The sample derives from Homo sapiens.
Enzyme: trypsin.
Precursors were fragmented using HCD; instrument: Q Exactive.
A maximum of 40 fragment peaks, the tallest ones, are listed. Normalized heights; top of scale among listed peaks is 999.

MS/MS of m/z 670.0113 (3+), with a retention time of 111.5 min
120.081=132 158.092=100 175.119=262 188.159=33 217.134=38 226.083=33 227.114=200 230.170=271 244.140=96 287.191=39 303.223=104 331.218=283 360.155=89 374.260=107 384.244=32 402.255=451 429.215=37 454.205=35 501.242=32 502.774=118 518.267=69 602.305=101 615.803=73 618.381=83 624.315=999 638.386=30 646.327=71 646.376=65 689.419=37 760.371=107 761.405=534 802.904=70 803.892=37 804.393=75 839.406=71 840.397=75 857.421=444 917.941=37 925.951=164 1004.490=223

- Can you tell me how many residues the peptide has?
  15 amino acid residues.

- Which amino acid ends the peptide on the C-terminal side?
  It is arginine (R).

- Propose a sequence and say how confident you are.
  [TMT6plex]-TAPFDSRFPNQNQTR
P(correct): 0.99

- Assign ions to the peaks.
  y1 175.119; y4 518.267; y5 646.327; y6 760.371; y7 857.421; y7^2 429.215; y8 1004.490; y10^2 624.315; y13^2 803.892; y14^2 839.406; b1 331.218; b2 402.255; b4 646.376; b5 761.405; b7^2 502.774; b12^2 802.904; y1-NH3 158.092; y4-NH3 501.242; y7-NH3 840.397; y10-NH3^2 615.803; b2-H2O 384.244; a1 303.223; a2 374.260; a4 618.381; int(SR) 244.140; int(PFD) 360.155; int(PNQN) 454.205; Imm-F 120.081; cleaved tag 230.170

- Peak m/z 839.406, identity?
  The ion y14^2 gives the peak at m/z 839.406; it corresponds to the last 14 residues (APFDSRFPNQNQTR), charge 2+.

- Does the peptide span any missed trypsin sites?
  The peptide has 1, after R7.